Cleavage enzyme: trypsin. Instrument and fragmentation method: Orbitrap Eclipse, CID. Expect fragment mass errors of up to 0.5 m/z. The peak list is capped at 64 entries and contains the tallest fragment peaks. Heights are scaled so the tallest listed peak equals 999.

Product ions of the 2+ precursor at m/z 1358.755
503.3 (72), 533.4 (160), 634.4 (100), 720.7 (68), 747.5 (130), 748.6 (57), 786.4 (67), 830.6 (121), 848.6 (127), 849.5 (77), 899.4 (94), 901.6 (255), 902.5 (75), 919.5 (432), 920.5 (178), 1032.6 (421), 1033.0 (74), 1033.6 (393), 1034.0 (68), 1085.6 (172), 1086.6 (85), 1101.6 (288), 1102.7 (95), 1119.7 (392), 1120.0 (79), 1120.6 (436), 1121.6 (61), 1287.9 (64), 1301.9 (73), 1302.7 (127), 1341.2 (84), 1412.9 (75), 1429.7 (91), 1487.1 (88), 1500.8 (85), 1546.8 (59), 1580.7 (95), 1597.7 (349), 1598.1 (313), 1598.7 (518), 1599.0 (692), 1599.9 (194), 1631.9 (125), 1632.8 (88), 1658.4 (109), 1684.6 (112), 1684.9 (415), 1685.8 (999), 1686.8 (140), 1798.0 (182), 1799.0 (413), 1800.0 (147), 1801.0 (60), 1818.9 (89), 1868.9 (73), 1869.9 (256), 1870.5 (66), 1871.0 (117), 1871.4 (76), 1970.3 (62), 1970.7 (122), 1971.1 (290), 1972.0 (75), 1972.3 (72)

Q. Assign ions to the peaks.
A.
  503.3 y5
  786.4 y8 +GLL
  1085.6 y11 +SVL
  1301.9 y13 +SE
  1429.7 y14 +Q
  1500.8 y15 +A
  1597.7 y16 +P
  1684.9 y17 +S
  1798.0 y18 +L
  533.4 b2 +[TMTpro]-ID
  634.4 b3 +T
  747.5 b4 +L
  848.6 b5 +T
  919.5 b6 +A
  1032.6 b7 +L
  1119.7 b8 +S
  1287.9 b10 +PA
  1631.9 b13 +QSE
  830.6 b5-H2O
  901.6 b6-H2O
  1101.6 b8-H2O
  1971.1 b17-NH3
  899.4 y9 or y18++
  748.6 b4 iso1
  849.5 b5 iso1
  920.5 b6 iso1
  1086.6 y11 iso1
  1102.7 b8-H2O iso1
  1632.8 b13 iso1
  1972.0 b17-NH3 iso1

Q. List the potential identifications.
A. [TMTpro]-IDTLTALSPAQSESVLGLLADAAR [confident, 99%]

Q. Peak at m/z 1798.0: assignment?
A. You are looking at y18 at m/z 1798.0, which corresponds to the last 18 residues (LSPAQSESVLGLLADAAR), charge 1+.

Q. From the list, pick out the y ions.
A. y5, y8, y11, y13, y14, y15, y16, y17 and y18.

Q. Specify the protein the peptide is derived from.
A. Mycothiol acetyltransferase (mshD, A0A291QAJ3), residues 19 to 42.

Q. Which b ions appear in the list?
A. b2, b3, b4, b5, b6, b7, b8, b10 and b13.